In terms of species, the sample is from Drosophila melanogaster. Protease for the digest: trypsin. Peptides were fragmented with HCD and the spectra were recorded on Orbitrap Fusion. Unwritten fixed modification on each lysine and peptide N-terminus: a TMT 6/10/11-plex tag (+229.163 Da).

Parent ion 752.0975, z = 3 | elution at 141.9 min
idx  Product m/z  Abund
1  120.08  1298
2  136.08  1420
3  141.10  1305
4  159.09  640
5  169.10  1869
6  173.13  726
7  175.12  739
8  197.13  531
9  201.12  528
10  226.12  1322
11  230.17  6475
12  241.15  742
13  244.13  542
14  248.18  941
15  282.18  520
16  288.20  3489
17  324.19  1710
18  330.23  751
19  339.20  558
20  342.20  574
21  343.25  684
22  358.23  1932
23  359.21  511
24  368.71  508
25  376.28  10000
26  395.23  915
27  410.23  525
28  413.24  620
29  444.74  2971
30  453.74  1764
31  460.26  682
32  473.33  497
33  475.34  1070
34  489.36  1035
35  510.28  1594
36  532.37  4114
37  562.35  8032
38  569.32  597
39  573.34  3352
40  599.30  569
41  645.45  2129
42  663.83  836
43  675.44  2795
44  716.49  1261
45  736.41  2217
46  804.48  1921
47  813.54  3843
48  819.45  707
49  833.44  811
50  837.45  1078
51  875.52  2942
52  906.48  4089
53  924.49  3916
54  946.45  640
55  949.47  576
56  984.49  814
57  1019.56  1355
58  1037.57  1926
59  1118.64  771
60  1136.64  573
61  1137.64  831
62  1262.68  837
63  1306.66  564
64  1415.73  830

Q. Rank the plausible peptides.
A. ETLYTSIVGSVAEIWK 0.99

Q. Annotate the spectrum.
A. y1 at 376.28 | y2 at 562.35 | tag ion at 230.17 | b6-H2O at 906.48 | b6 at 924.49 | b3 at 573.34 | y5 at 875.52 | y3 at 675.44 | b4 at 736.41 | b7 at 1037.57 | y4 at 804.48 | immonium Y at 136.08 | b7-H2O at 1019.56 | int. VGS-H2O at 226.12 | b5 at 837.45 | b10-H2O at 1262.68 | y8 at 1118.64 | int. SI-CO at 173.13 | b5-H2O at 819.45 | b2 at 460.26 | immonium W at 159.09 | int. VAEI at 413.24 | b8 at 1136.64 | int. VGS at 244.13 | int. SI at 201.12 | b1 at 359.21

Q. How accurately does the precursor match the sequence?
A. The error is +2.0 ppm relative to the theoretical m/z of 752.0960.